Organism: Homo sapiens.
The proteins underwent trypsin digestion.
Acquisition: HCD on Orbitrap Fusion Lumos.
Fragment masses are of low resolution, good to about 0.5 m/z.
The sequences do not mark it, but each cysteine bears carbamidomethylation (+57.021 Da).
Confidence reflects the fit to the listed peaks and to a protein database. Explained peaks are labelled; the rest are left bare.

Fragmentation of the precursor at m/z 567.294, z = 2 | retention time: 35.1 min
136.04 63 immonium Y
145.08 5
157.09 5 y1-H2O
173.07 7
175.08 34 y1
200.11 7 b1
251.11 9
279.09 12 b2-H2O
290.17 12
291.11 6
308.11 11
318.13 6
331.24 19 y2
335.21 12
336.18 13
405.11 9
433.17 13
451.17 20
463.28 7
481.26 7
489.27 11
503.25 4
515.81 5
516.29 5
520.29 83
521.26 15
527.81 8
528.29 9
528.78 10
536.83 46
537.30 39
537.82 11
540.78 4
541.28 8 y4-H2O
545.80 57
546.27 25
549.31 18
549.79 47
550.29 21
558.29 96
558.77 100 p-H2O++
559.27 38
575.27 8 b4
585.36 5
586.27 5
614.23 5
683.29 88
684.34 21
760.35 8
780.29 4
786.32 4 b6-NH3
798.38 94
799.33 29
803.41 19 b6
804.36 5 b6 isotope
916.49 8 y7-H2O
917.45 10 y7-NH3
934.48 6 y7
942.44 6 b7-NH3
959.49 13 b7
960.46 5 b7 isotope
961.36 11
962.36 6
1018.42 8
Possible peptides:
  (+43.01)-RPYDLDRR [leaning]